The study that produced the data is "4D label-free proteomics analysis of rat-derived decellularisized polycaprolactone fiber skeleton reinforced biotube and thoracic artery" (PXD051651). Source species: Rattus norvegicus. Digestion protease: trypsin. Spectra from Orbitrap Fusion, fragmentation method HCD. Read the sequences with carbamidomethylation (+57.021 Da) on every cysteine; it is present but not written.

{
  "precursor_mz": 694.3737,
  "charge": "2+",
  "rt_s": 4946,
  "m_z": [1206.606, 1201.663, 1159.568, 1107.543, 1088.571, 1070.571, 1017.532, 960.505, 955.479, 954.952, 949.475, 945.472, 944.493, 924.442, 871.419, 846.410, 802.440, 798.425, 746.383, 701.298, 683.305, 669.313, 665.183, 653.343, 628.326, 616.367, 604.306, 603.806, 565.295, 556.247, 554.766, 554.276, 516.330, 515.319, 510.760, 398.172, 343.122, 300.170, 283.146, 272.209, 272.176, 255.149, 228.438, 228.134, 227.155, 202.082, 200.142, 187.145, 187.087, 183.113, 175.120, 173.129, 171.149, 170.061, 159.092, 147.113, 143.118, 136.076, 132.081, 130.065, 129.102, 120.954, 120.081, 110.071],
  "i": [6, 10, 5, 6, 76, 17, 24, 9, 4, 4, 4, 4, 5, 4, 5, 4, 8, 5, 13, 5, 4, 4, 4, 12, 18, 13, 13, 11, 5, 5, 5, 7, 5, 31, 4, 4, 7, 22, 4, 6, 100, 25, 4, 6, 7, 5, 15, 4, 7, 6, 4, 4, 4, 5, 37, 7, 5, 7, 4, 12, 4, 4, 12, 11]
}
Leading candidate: WIAGGTWTPSALK - 0.99
Molecular formula: C66H98N16O17 | Calculated mass: 1386.7296 Da | Precursor error: +2.3 ppm | Matched intensity: 51% | Source protein: Collagen alpha-2(VI) chain (Col6a2, A6JKC0) | Protein positions: 704-716 | Protein's organism: Rattus norvegicus | Termini: one end was not made by the enzyme
Annotation: 129.102 [y1-H2O]; 147.113 [y1]; 159.092 [imm. W]; 272.176 [a2]; 300.170 [b2]; 515.319 [y5]; 616.367 [y6]; 802.440 [y7]; 960.505 [y9]; 1017.532 [y10]; 1070.571 [y11-H2O]; 1088.571 [y11]; 1201.663 [y12]